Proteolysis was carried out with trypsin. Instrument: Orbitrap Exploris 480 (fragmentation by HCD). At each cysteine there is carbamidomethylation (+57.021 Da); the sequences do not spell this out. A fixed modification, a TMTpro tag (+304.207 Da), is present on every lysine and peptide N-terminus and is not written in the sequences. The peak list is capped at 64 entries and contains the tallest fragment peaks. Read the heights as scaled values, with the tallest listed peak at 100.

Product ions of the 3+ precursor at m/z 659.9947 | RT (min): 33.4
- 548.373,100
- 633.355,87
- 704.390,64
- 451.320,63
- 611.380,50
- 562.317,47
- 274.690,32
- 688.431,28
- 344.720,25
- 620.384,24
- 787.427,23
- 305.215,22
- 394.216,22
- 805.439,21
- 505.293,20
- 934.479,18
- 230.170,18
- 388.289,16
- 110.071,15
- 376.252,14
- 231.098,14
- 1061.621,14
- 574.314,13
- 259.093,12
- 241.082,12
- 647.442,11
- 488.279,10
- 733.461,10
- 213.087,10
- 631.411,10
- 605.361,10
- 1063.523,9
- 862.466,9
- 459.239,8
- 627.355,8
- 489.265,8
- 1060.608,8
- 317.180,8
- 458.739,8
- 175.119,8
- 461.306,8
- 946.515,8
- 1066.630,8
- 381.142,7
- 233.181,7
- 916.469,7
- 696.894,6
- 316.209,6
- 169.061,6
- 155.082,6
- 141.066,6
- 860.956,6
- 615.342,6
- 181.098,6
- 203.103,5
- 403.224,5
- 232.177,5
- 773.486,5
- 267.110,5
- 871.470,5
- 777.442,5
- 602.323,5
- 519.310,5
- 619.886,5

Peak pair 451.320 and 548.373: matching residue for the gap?
The peaks are 97.053 apart, matching proline (P) with residue mass 97.053.

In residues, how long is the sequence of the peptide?
Residue count: 13.

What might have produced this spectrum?
AEGAATEEEGT(ph)PK
Reliability: 0.99
Not ruled out: nothing close

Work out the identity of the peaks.
203.103 = internal TE-CO | 213.087 = internal TE-H2O | 231.098 = internal TE | 241.082 = internal EE-H2O | 259.093 = internal EE | 274.690 = y2 2+ | 305.215 = intact tag | 316.209 = y3-H3PO4 2+ | 344.720 = y4-H3PO4 2+ | 376.252 = b1 | 451.320 = y1 | 505.293 = b2 | 548.373 = y2 | 562.317 = b3 | 605.361 = a4 | 615.342 = b4-H2O | 631.411 = y3-H3PO4 | 633.355 = b4 | 688.431 = y4-H3PO4 | 704.390 = b5 | 777.442 = a6 | 787.427 = b6-H2O | 805.439 = b6 | 916.469 = b7-H2O | 934.479 = b7 | 946.515 = y6-H3PO4 | 1063.523 = b8

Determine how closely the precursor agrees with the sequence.
Calculated m/z: 659.9936; error: +1.7 ppm.

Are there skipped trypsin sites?
There are none.

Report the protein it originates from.
Brain acid soluble protein 1 (BASP1, P80723), residues 26 to 38.